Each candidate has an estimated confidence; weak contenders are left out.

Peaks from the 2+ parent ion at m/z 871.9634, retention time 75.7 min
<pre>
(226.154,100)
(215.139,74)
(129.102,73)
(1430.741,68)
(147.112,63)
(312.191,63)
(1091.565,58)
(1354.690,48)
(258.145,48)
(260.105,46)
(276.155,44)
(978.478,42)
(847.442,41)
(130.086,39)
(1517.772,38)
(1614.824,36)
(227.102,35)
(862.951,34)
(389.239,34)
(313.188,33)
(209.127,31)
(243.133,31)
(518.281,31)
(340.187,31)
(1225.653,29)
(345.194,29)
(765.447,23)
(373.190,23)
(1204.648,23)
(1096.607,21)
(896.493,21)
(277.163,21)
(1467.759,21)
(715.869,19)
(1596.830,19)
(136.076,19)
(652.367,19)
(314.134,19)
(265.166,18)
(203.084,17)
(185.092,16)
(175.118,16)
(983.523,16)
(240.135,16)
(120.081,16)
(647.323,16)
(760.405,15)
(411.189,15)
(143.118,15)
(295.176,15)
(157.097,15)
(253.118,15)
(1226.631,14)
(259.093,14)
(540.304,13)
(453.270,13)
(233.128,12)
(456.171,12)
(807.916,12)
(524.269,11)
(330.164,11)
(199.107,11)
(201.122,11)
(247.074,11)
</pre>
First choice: KPSPEILMSLEELEK, near certain
PTMs: none
Formula: C77H131N17O26S
Theoretical neutral mass: 1741.9172 Da
Precursor error: -2.8 ppm
Share of listed intensity explained: 79%
Bond coverage: 13 of 14
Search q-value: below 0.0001
Protein's organism: Mus musculus
Observed mass: 1741.912 Da
Order taken from the database: P4-E5
Ions assigned: 226.154 [b2], 215.139 [int EI-CO], 129.102 [y1-H2O], 1430.741 [y12], 147.112 [y1], 1091.565 [y9], 1354.690 [b12], 258.145 [y2-H2O], 276.155 [y2], 978.478 [y8], 847.442 [y7], 130.086 [y1-NH3], 1517.772 [y13], 1614.824 [y14], 227.102 [int PE], 862.951 [p-H2O++], 389.239 [y3], 313.188 [b3], 209.127 [b2-NH3], 243.133 [int EI], 518.281 [y4], 340.187 [int PEI], 1225.653 [b11], 765.447 [b7], 1204.648 [y10], 1096.607 [b10], 896.493 [b8], 1467.759 [b13], 715.869 [y12++], 1596.830 [b14], 652.367 [b6], 314.134 [int SPE], 185.092 [int PS], 983.523 [b9], 647.323 [y5], 760.405 [y6], 411.189 [int PSPE], 295.176 [b3-H2O], 157.097 [int PS-CO], 259.093 [int EE], 453.270 [int PEIL], 807.916 [y14++], 524.269 [int PSPEI], 330.164 [int SLE], 199.107 [int PE-CO], 201.122 [int SL]

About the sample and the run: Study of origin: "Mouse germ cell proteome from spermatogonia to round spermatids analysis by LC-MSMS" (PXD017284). The sample comes from Mus musculus. Conditions of this sample: material: male germ cells; time: round spermatids; fraction: fraction 1. The digest was prepared with trypsin. Spectra were acquired by HCD fragmentation; the instrument was Q Exactive HF.